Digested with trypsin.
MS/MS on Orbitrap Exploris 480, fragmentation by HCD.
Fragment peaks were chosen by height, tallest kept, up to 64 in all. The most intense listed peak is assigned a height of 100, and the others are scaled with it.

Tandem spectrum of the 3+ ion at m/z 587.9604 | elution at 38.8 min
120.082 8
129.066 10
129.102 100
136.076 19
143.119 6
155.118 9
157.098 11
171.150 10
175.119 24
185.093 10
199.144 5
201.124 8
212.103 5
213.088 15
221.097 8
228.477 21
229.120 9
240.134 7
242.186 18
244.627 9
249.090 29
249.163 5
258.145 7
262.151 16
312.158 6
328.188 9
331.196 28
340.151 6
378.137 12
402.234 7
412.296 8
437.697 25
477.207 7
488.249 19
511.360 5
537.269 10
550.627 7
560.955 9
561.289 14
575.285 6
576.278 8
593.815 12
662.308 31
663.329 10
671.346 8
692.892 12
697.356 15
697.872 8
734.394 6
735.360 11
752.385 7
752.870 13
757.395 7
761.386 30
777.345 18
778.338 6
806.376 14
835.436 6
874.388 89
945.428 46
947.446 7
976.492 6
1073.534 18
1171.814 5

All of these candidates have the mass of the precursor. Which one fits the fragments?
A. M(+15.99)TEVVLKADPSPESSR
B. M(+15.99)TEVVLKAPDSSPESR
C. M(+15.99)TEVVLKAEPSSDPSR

Option B.

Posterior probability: 99%
Assignments: y8 (874.388), y9 (945.428), y6 (662.308), b2 (249.090), y8^2 (437.697), y1 (175.119), y4 (488.249), internal LK (242.186), y7 (777.345), y10 (1073.534), y2 (262.151), internal PD (213.088), y11^2 (593.815), b3 (378.137), b2-64 (185.093), y10^2 (537.269), internal VV-28 (171.150), y4^2 (244.627), internal EV (229.120), internal EVV (328.188), a2 (221.097), internal VLKA (412.296), b5 (576.278), internal EV-28 (201.124), b6-18 (671.346), y14^2 (757.395), b4 (477.207), y5 (575.285), internal VV (199.144)